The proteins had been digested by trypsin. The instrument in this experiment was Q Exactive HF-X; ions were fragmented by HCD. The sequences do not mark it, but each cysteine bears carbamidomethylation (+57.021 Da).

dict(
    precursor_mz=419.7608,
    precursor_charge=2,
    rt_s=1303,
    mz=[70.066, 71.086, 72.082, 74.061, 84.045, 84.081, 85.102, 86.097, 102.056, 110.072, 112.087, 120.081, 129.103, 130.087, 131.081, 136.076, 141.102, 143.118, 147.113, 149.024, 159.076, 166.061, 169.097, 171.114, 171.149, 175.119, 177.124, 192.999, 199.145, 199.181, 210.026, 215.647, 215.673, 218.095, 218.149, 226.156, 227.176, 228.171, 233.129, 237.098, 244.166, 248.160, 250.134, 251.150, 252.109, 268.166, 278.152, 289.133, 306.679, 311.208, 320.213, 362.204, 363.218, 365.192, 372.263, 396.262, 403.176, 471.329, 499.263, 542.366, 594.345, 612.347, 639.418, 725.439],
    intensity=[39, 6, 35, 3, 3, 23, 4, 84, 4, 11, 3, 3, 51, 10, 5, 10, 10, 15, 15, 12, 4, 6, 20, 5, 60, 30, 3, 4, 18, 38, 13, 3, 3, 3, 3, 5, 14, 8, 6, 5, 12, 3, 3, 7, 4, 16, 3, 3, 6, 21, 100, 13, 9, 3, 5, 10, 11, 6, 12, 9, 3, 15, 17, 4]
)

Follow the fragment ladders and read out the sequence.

The 2+ precursor ion, m/z 419.7608, has neutral mass 837.507 Da.

y ladder, starting at 19.018 for water plus a proton, read from the C-terminus:
y1 147.113: +128.095 = K
y2 248.160: +101.047 = T
y3 362.204: +114.044 = N
y4 499.263: +137.059 = H
y5 612.347: +113.084 = L/I
y6 725.439: +113.092 = L/I
What is left from the last y ion to MH+: 113.08 = L/I

We match the spectrum to ILLHNTK, calculated mass 837.507 Da. The mass differences alone cannot distinguish L from I.

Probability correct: 0.98
Annotation: imm(T) (74.06), imm(K-NH3) (84.08), imm(L/I) (86.10), imm(H) (110.07), y1-H2O (129.10), y1-NH3 (130.09), y1 (147.11), a2 (199.18), b2 (227.18), y2 (248.16), y4++ (250.13), y5++ (306.68), y3 (362.20), y6++ (363.22), internal LHN (365.19), y4 (499.26), y5 (612.35), y6 (725.44)